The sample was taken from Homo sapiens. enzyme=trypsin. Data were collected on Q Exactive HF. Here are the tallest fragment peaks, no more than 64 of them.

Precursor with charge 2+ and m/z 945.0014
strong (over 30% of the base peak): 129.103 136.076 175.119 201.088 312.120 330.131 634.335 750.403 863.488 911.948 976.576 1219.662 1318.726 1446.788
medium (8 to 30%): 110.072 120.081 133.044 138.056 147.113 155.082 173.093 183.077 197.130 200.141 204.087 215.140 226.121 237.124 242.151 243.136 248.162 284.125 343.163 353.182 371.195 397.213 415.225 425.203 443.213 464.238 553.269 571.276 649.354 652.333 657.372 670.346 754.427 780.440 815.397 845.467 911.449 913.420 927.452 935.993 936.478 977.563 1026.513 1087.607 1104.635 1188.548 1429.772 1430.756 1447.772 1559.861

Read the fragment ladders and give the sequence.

A precursor at m/z 945.0014 with charge 2+ means a neutral mass of 1887.988 Da.

The y ladder begins at 19.018 (water plus a proton) and is read from the C-terminus:
y1 147.113: +128.095 = K
y2 248.162: +101.049 = T
y4 464.238: +216.076 = possibly D + T, or E + S
y5 649.354: +185.116 = K(+57.02)
y6 750.403: +101.049 = T
y7 863.488: +113.085 = L/I
y8 976.576: +113.088 = L/I
y9 1104.635: +128.059 = Q
y10 1219.662: +115.027 = D
y11 1318.726: +99.064 = V
y12 1446.788: +128.062 = Q
y13 1559.861: +113.073 = L/I
Subtracting the last y ion from MH+: 329.13 = an unassigned stretch

b ions: N-terminus first, starting mass one proton (1.007):
b2 201.088: +200.081 = possibly A + E
b3 330.131: +129.043 = E
b4 443.213: +113.082 = L/I
b5 571.276: +128.063 = Q
b6 670.346: +99.070 = V
b? 1026.513: +356.167 = an unassigned stretch

Partial sequence: [gap 200.081]ELQVDQLLTK(+57.02)[gap 216.076]TK. Read L as L or I.

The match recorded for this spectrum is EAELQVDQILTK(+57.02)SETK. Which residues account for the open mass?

EA accounts for the 200.081 gap (calc. 200.080).
SE accounts for the 216.076 gap (calc. 216.075).
The peptide's calculated mass is 1887.979 Da.

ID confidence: probable
Ions assigned: [(129.103, "y1-H2O"), (147.113, "y1"), (173.093, "a2"), (183.077, "b2-H2O"), (197.130, "internal-LT-H2O"), (201.088, "b2"), (215.140, "internal-LT"), (242.151, "internal-LQ"), (243.136, "internal-EL"), (248.162, "y2"), (312.120, "b3-H2O"), (330.131, "b3"), (343.163, "internal-QVD"), (353.182, "internal-ELQ-H2O"), (371.195, "internal-ELQ"), (425.203, "b4-H2O"), (443.213, "b4"), (464.238, "y4"), (553.269, "b5-H2O"), (571.276, "b5"), (649.354, "y5"), (652.333, "b6-H2O"), (670.346, "b6"), (750.403, "y6"), (780.440, "y13²⁺"), (863.488, "y7"), (935.993, "parent-H2O²⁺"), (976.576, "y8"), (1026.513, "b9"), (1087.607, "y9-NH3"), (1104.635, "y9"), (1219.662, "y10"), (1318.726, "y11"), (1429.772, "y12-NH3"), (1446.788, "y12"), (1559.861, "y13")]